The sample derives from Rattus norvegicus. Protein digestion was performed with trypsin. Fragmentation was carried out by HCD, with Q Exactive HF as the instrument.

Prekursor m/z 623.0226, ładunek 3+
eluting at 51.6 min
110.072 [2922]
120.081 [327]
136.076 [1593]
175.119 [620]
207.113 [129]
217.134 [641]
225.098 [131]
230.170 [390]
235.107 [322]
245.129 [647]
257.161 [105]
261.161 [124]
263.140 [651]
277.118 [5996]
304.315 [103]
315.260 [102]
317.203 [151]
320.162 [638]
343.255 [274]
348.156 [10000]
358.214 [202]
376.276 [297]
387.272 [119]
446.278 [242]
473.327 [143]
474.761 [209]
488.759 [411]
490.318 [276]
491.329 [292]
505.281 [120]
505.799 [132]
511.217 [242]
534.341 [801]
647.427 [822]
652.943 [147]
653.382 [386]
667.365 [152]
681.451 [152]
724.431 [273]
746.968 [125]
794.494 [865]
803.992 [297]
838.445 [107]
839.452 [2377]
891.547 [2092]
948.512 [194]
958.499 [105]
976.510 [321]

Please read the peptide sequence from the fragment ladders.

The precursor's neutral mass is 1866.046 Da, given m/z 623.0226 and charge 3+.

In the y series, reading runs from the C-terminus and begins at water plus a proton (19.018):
y1 175.119: +156.101 = R
y3 387.272: +212.153 = possibly L/I + V (order not shown)
y4 534.341: +147.069 = F
y5 647.427: +113.086 = L/I
y6 794.494: +147.067 = F
y7 891.547: +97.053 = P
Last y -> MH+ (whole peptide): 975.51 = a stretch that the mass alone does not identify

In the b series, reading runs from the N-terminus and begins at a proton (1.007):
b1 343.255: +342.248 = L/I with the terminal +229.16
b3 653.382: +310.127 = possibly F + Y (order not shown)
b4 724.431: +71.049 = A
b5 839.452: +115.021 = D
b6 976.510: +137.058 = H

Partial sequence: [TMT6plex]-L[gap 310.127]ADHPFLF[gap 212.153]R. I and L are not distinguished.

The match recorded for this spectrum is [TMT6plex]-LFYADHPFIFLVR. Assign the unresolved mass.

Gap 310.127 -> FY (310.132)
Gap 212.153 -> LV (212.152)
Peptide mass: 1866.040 Da (calculated).

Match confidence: confident
Fragment assignments:
Imm-H	110.072
Imm-F	120.081
Imm-Y	136.076
y1	175.119
YA-CO internal	207.113
PF-CO internal	217.134
cleaved tag	230.170
YA internal	235.107
PF internal	245.129
y2-NH3	257.161
FI internal	261.161
a1	315.260
b1	343.255
PFI internal	358.214
y3	387.272
y7++	446.278
b6++	488.759
PFIF internal	505.281
y4	534.341
y5	647.427
b3	653.382
b9++	667.365
b4	724.431
y6	794.494
b5	839.452
y7	891.547
a6	948.512
b6-H2O	958.499
b6	976.510